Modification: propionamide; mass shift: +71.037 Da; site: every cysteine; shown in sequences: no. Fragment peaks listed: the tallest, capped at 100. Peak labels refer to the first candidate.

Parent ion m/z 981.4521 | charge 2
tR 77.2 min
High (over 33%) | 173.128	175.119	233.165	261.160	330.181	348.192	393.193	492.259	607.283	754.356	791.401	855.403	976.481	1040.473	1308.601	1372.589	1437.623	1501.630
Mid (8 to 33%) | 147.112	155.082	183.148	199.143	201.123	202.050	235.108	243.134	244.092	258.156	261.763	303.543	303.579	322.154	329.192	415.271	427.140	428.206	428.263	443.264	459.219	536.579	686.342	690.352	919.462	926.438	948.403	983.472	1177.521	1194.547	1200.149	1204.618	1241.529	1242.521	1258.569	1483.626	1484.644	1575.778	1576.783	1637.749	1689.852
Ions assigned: 173.128 -> internal SI-CO; 175.119 -> y1+; 201.123 -> internal SI; 233.165 -> a2+; 235.108 -> internal FS; 243.134 -> internal IE; 244.092 -> internal EN; 258.156 -> y2-CH4SO+; 261.160 -> b2+; 322.154 -> y2+; 329.192 -> y3-CH4SO+; 330.181 -> b3-H2O+; 348.192 -> b3+; 393.193 -> y3+; 428.263 -> y4-CH4SO+; 443.264 -> b4-H2O+; 492.259 -> y4+; 607.283 -> y5+; 686.342 -> b6-H2O+; 690.352 -> y6-CH4SO+; 754.356 -> y6+; 791.401 -> y7-CH4SO+; 855.403 -> y7+; 919.462 -> y9-CH4SO+; 926.438 -> y8+; 976.481 -> y10-CH4SO+; 983.472 -> y9+; 1040.473 -> y10+; 1194.547 -> y11-CH4SO+; 1241.529 -> y11-NH3+; 1258.569 -> y11+; 1308.601 -> y12-CH4SO+; 1372.589 -> y12+; 1483.626 -> y13-H2O+; 1501.630 -> y13+; 1637.749 -> y15-CH4SO+
Likeliest peptide: LFSIENW(+31.99)GGATFDVAM(+15.99)R
How sure: strong
Mods: dioxidation on W7 and oxidation on M16
Theoretical neutral mass: 1960.8989 Da
Mass error: -4.7 ppm
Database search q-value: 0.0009
Organism: Bos taurus
Precursor neutral mass: 1960.890 Da
Order taken from the database: L1-F2

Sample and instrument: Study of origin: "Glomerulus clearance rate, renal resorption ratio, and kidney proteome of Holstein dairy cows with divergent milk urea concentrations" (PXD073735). The sample analysed here came from Bos taurus. Experimental condition: strain: German Holstein; material: kidney cortex and medulla; medium: total mixed ration, 15% crude protein. The peptides come from proteins digested with trypsin. Spectra from Q Exactive HF.